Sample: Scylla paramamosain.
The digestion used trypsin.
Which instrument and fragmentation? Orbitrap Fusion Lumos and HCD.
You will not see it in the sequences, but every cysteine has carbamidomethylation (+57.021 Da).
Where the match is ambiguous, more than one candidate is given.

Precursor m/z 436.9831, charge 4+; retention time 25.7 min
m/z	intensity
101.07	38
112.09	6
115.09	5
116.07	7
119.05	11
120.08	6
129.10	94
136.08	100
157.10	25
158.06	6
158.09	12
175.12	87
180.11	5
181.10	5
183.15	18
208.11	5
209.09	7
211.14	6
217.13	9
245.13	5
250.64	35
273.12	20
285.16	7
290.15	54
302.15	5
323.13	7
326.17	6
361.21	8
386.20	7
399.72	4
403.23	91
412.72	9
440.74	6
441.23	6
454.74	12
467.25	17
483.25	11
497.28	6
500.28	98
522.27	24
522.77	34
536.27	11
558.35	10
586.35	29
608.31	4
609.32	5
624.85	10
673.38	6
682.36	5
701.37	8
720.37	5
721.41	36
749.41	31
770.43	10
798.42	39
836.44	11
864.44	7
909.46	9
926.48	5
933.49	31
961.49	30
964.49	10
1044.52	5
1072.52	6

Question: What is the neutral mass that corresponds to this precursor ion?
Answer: Take the m/z, subtract 1.00728, multiply what remains by 4, and you get 1743.903 Da.

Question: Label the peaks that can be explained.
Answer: 101.07 -> imm. Q; 112.09 -> imm. R-NH3; 120.08 -> imm. F; 129.10 -> a(2); 136.08 -> imm. Y; 157.10 -> b(2); 158.09 -> y(1)-NH3; 175.12 -> y(1); 183.15 -> int(PL-CO); 211.14 -> int(PL); 217.13 -> int(PF-CO); 245.13 -> int(PF); 250.64 -> y(4)++; 273.12 -> y(2)-NH3; 285.16 -> b(3); 290.15 -> y(2); 302.15 -> int(PFG); 326.17 -> int(PLD); 386.20 -> y(3)-NH3; 403.23 -> y(3); 483.25 -> y(4)-NH3; 497.28 -> int(PDKR); 500.28 -> y(4); 624.85 -> y(10)++; 682.36 -> y(11)++; 720.37 -> y(6); 964.49 -> y(8)

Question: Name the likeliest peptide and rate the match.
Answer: GVQPDKRPFGYPLDR, probability 99%

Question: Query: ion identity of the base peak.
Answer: Peak at m/z 136.08, assigned imm. Y: the immonium ion of tyrosine.

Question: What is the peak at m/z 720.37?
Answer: The ion y(6) gives the peak at m/z 720.37; it corresponds to the last 6 residues (GYPLDR), charge 1+.

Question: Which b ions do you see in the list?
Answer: b2 and b3.

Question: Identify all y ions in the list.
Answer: y1, y2, y3, y4, y6, y8, y10 and y11.